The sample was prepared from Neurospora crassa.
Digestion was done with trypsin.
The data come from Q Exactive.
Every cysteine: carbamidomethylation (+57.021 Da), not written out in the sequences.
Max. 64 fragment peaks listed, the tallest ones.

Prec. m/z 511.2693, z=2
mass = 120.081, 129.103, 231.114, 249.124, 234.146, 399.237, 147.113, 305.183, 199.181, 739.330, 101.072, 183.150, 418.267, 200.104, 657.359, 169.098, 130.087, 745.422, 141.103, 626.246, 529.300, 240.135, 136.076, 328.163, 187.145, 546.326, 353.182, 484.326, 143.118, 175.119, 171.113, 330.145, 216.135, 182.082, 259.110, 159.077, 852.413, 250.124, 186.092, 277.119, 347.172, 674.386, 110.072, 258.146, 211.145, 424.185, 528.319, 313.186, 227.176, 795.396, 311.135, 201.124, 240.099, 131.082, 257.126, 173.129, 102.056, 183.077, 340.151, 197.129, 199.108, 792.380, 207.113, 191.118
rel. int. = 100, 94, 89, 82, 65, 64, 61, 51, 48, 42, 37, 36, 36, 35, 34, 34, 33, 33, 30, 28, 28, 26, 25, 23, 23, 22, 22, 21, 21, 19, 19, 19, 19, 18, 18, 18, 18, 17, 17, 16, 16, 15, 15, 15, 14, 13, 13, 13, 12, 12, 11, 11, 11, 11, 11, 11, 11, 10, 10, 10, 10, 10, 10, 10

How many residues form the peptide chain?
Length: 9 residues.

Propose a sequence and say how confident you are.
EFAQQLASK (prob. 0.99)

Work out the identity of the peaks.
{"y1": 147.113, "y2": 234.146, "y3": 305.183, "y4": 418.267, "y5": 546.326, "y6": 674.386, "y7": 745.422, "b2": 277.119, "y1-H2O": 129.103, "y1-NH3": 130.087, "y2-H2O": 216.135, "y4-NH3(2+)": 201.124, "y5-H2O": 528.319, "y5-NH3": 529.300, "y6-NH3": 657.359, "b2-H2O": 259.110, "b3-H2O": 330.145, "a1": 102.056, "a2": 249.124, "int(QLA)": 313.186, "int(AQQ)": 328.163, "int(FAQ)": 347.172, "immonium Q": 101.072, "immonium F": 120.081}

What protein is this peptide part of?
Very-long-chain 3-oxoacyl-CoA reductase (NCU11297, Q7RYE5), residues 71 to 79.